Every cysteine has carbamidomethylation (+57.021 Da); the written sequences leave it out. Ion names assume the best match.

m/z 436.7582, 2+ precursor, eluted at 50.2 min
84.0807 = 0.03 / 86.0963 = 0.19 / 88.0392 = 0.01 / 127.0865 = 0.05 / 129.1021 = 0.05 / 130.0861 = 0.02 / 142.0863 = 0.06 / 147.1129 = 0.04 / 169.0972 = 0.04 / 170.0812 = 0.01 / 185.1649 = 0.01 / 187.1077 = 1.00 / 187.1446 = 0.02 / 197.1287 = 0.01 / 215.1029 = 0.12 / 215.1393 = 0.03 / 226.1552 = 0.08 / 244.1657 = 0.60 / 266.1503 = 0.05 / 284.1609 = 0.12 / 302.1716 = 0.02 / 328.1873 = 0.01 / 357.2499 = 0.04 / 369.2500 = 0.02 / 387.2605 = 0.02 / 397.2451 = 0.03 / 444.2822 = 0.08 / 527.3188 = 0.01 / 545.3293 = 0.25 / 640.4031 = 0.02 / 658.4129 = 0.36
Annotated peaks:
y1	147.1129
y2	244.1657
y3	357.2499
y4	444.2822
y5	545.3293
y6	658.4129
b2	215.1029
b3	328.1873
y1-18	129.1021
y1-17	130.0861
y2-18	226.1552
y5-18	527.3188
y6-18	640.4031
a1	88.0392
a2	187.1077
IT-28 internal	187.1446
IT-18 internal	197.1287
IT internal	215.1393
ITS-18 internal	284.1609
ITS internal	302.1716
K-17 immonium	84.0807
L/I immonium	86.0963
Proposed peptide: DVITSLPK
Confidence: confident, 99%
Modifications: none
Precursor mass error: +0.4 ppm
Share of listed intensity explained: 91%
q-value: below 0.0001
Species: Pisum sativum
Neutral mass: 871.502 Da

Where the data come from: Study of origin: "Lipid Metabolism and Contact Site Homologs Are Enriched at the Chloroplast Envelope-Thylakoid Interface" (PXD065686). Species of origin: Lathyrus oleraceus. Sample details: material: chloroplast membrane fraction; extract: sucrose gradient membrane fraction, in-gel tryptic digest. Protease: trypsin. The spectra were recorded on Orbitrap Eclipse.